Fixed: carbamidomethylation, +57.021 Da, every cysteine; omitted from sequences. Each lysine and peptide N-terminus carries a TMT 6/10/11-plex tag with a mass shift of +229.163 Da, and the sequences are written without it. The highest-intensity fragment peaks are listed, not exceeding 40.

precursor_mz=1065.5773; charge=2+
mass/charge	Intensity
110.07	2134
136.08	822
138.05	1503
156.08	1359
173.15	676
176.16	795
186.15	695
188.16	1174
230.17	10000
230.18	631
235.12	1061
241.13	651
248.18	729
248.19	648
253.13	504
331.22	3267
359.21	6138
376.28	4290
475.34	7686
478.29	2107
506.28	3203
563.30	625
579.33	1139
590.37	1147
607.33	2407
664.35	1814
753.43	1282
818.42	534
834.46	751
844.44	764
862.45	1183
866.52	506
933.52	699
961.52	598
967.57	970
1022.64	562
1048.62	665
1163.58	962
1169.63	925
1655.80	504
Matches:
  EFTGPTVSDTLYDVK (0.99)
Theoretical neutral mass: 2129.1298 Da
Precursor error: +4.8 ppm
Measured neutral mass: 2129.140 Da
Order not fixed by the main ion series: P5-T6, S8-D9
Fragment assignments: 230.17 [cleaved tag] | 475.34 [y2] | 359.21 [b1] | 376.28 [y1] | 331.22 [a1] | 506.28 [b2] | 607.33 [b3] | 478.29 [a2] | 664.35 [b4] | 753.43 [y4] | 862.45 [b6] | 590.37 [y3] | 579.33 [a3] | 967.57 [y6] | 1163.58 [b9] | 1169.63 [y8] | 136.08 [imm(Y)] | 844.44 [b6-H2O] | 834.46 [a6] | 933.52 [a7] | 961.52 [b7] | 866.52 [y5] | 1655.80 [b13]

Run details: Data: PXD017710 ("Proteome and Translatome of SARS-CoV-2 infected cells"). Sampled organism(s): Homo sapiens. The proteins were cleaved with trypsin. Instrument: Q Exactive HF (fragmentation by HCD).